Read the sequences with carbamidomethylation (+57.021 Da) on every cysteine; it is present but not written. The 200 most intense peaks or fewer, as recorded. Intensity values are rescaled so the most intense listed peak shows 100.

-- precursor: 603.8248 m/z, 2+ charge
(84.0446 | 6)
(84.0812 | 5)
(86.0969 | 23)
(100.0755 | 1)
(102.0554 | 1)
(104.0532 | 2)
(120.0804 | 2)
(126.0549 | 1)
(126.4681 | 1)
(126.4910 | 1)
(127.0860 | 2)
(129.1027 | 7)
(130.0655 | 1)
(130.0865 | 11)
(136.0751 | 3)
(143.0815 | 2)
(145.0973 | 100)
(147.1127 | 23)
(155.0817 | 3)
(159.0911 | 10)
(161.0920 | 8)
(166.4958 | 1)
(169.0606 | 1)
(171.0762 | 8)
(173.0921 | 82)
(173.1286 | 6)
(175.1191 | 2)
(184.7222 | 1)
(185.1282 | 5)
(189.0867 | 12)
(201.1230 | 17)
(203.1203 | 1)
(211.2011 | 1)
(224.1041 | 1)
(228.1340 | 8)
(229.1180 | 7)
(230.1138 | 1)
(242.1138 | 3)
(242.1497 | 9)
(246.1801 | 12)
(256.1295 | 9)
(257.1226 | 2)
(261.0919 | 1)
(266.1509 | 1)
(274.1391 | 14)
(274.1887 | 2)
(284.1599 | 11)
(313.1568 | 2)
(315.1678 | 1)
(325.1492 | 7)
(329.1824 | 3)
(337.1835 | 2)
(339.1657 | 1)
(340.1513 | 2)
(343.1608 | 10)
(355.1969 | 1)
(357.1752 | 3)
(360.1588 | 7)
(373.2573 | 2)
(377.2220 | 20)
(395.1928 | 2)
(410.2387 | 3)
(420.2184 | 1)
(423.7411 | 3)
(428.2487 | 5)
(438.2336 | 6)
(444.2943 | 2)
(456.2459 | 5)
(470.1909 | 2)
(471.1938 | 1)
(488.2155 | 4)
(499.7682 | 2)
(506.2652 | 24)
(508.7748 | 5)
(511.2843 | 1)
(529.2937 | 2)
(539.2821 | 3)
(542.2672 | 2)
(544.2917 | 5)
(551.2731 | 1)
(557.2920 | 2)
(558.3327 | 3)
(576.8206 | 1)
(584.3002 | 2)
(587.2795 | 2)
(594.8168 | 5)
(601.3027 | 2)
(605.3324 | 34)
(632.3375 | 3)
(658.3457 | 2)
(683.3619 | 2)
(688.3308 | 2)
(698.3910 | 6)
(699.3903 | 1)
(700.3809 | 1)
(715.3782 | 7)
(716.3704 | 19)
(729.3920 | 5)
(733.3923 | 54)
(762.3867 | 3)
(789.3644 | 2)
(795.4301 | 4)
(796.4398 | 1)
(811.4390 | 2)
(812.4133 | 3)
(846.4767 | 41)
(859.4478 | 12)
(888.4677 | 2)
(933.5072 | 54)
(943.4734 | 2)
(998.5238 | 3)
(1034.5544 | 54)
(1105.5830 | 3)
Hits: {"TATSLQVEMVK": "99%"}
Modified residues: none
Explained intensity: 78%
Cleavages seen: 9 of 10
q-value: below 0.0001
From protein: G domain-containing protein (SMACR_06945, A0A8S8ZGE2)
Taxon: Sordaria macrospora
Measured neutral mass: 1205.635 Da
Stretches of unproven order: Q6-V7
Fragment assignments:
| m/z | ion |
|---|---|
| 84.04 | imm. E-H2O |
| 84.08 | imm. K-NH3 |
| 86.10 | imm. L/I |
| 102.06 | imm. E |
| 104.05 | imm. M |
| 129.10 | y1-H2O |
| 130.09 | y1-NH3 |
| 145.10 | a2 |
| 147.11 | y1 |
| 155.08 | b2-H2O |
| 161.09 | internal TS-CO |
| 171.08 | internal TS-H2O |
| 173.09 | b2 |
| 173.13 | internal SL-CO |
| 189.09 | internal TS |
| 201.12 | internal SL |
| 228.13 | internal QV |
| 229.12 | internal VE |
| 242.15 | internal LQ |
| 246.18 | y2 |
| 256.13 | b3-H2O |
| 261.09 | internal EM |
| 274.14 | b3 |
| 329.18 | internal SLQ |
| 339.17 | internal QVE-H2O |
| 343.16 | b4-H2O |
| 357.18 | internal QVE |
| 360.16 | internal VEM |
| 377.22 | y3 |
| 423.74 | y7(2+) |
| 428.25 | internal SLQV |
| 456.25 | b5-H2O |
| 488.22 | internal QVEM |
| 506.27 | y4 |
| 508.77 | y9-H2O(2+) |
| 544.29 | y10-H2O(2+) |
| 584.30 | b6-H2O |
| 594.82 | prec-H2O(2+) |
| 715.38 | y6-H2O |
| 716.37 | y6-NH3 |
| 733.39 | y6 |
| 812.41 | b8-H2O |
| 846.48 | y7 |
| 933.51 | y8 |
| 1034.55 | y9 |
| 1105.58 | y10 |
Probably mixed in: IAIM(ox)TSGGDSPGM(ox)NAVVR [z=3] - y1 175.12, b2 185.13, y2 274.19, y3 373.26, y4 444.29, y5 558.33, y8 859.45

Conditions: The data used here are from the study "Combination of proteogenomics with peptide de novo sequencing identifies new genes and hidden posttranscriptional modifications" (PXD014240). Sampled organism(s): Sordaria macrospora. Sample details: strain: R19027 (wild type); genotype: wild type; genome: PRJNA391581; material: mycelium; time: 7 days; medium: BMM liquid medium; method: trypsin digestion, pH 8. Protease used: trypsin.